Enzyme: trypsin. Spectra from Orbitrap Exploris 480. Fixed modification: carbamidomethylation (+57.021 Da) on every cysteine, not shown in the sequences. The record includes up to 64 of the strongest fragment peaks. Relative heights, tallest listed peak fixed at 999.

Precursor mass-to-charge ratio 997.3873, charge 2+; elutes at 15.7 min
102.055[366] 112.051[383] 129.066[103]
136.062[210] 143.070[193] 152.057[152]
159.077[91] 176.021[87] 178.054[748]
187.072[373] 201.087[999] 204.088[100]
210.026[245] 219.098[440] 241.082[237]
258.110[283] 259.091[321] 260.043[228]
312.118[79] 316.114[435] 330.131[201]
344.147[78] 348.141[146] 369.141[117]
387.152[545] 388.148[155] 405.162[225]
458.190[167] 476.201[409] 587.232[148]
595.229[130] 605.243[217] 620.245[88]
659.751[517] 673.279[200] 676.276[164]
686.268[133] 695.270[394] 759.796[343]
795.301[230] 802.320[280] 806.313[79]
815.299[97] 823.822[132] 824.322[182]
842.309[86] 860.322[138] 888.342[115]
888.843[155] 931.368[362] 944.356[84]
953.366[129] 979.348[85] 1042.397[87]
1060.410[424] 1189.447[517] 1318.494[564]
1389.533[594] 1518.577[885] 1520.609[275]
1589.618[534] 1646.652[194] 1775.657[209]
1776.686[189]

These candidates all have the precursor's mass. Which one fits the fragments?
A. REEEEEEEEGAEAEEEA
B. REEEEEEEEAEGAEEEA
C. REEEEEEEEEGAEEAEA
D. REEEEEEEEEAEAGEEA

(D)
Counting the matched b and y ions gives 12 for A, 15 for B, 12 for C and 21 for D.

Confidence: confident
Peaks accounted for: 219.10 [y2] | 348.14 [y3] | 405.16 [y4] | 476.20 [y5] | 605.24 [y6] | 676.28 [y7] | 673.28 [b5] | 802.32 [b6] | 931.37 [b7] | 1060.41 [b8] | 1189.45 [b9] | 595.23 [b9²⁺] | 1318.49 [b10] | 659.75 [b10²⁺] | 1389.53 [b11] | 695.27 [b11²⁺] | 1518.58 [b12] | 759.80 [b12²⁺] | 1589.62 [b13] | 823.82 [b14²⁺] | 888.34 [b15²⁺] | 201.09 [y2-H2O] | 330.13 [y3-H2O] | 387.15 [y4-H2O] | 458.19 [y5-H2O] | 587.23 [y6-H2O] | 1042.40 [b8-H2O] | 686.27 [b11-H2O²⁺] | 815.30 [b14-NH3²⁺] | 944.36 [b16-NH3²⁺] | 129.07 [int(AG)] | 159.08 [int(GE-CO)] | 187.07 [int(GE)] | 241.08 [int(EE-H2O)] | 258.11 [int(EAG)] | 259.09 [int(EE)] | 316.11 [int(GEE)] | 102.06 [immonium E] | 824.32 [b14²⁺ 13C] | 888.84 [b15²⁺ 13C]